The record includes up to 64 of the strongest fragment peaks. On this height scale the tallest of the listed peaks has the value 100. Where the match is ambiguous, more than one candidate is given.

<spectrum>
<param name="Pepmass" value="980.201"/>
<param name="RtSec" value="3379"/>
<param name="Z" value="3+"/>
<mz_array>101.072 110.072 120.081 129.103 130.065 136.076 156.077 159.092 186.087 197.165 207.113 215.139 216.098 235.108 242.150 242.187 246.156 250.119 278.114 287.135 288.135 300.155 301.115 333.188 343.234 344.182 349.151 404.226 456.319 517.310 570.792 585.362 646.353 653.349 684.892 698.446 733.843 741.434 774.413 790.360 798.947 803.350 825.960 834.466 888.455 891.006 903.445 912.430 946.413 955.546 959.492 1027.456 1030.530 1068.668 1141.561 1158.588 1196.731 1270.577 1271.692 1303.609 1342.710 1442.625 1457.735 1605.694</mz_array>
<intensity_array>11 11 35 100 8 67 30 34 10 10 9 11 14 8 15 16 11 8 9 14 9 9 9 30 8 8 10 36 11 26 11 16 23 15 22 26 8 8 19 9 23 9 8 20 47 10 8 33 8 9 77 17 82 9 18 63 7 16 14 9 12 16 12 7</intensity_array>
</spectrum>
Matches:
- KLTLEIKELQGDIDALQAANQELASRA	0.99
Modified residues: none
Elemental formula: C126H216N36O44
Calculated mass: 2937.5771 Da
Matched intensity: 56%
Neutral mass: 2937.581 Da
Ion assignments: 101.07: imm. Q; 186.09: int QG; 215.14: int LT; 242.15: int LQ; 242.19: b2; 246.16: y2; 300.16: int IDA; 301.12: int QGD; 333.19: y3; 343.23: b3; 344.18: int TLE; 404.23: y4; 456.32: b4; 517.31: y5; 570.79: y11-18^2; 585.36: b5; 646.35: y6; 684.89: b12^2; 698.45: b6; 741.43: b13^2; 774.41: y7; 798.95: b14^2; 825.96: b15-17^2; 834.47: b15^2; 888.46: y8; 891.01: b16^2; 959.49: y9; 1030.53: y10; 1068.67: b9; 1141.56: y11-17; 1158.59: y11; 1196.73: b10; 1342.71: y13; 1457.74: y14

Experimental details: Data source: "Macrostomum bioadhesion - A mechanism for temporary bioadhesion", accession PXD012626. In terms of species, the sample is from Macrostomum lignano. The sample: strain: DV1; material: tail tissue; extract: deglycosylated. Cleaved with Lys-N. Acquired on Q Exactive with HCD.